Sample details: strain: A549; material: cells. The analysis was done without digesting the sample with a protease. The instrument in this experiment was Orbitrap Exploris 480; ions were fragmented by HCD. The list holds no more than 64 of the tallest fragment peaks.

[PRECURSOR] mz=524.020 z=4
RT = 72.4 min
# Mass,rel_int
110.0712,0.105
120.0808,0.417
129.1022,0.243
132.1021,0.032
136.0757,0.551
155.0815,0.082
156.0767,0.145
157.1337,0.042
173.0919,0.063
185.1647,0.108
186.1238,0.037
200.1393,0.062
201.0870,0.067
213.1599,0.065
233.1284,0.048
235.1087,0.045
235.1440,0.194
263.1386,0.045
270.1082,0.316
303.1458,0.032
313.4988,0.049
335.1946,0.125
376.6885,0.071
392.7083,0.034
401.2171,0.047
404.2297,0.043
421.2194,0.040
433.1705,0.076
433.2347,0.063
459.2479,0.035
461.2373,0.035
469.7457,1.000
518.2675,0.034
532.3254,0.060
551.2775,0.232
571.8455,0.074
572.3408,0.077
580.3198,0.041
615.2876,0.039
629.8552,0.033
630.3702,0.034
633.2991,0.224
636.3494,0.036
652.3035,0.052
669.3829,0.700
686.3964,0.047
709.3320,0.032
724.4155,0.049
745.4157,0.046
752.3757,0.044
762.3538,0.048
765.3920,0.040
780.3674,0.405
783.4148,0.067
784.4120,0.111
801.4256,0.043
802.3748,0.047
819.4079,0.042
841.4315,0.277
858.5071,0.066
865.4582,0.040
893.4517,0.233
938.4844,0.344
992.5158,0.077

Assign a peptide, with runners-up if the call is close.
{"AGKFGGDFLVYPGDPLRFH": 0.99}

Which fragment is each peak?
110.0712: imm. H
120.0808: b3-H2O 2+
136.0757: imm. Y
155.0815: internal-PG
156.0767: y1
185.1647: internal-LV-CO
186.1238: internal-GK
213.1599: internal-LV
235.1440: internal-VY-CO
263.1386: internal-VY
270.1082: internal-PGD
303.1458: y2
313.4988: y8 3+
335.1946: y5 2+
392.7083: y6 2+
404.2297: b4
421.2194: y7 2+
433.1705: internal-YPGD
459.2479: y3
461.2373: y8-NH3 2+
469.7457: y8 2+
518.2675: b6
551.2775: y9 2+
615.2876: b7-H2O
633.2991: b7
636.3494: internal-PGDPLR
669.3829: y5
752.3757: a8
762.3538: b8-H2O
780.3674: b8
784.4120: y6
841.4315: y7
865.4582: a9
893.4517: b9
938.4844: y8
992.5158: b10

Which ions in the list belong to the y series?
y1, y2, y3, y5, y6, y7, y8 and y9.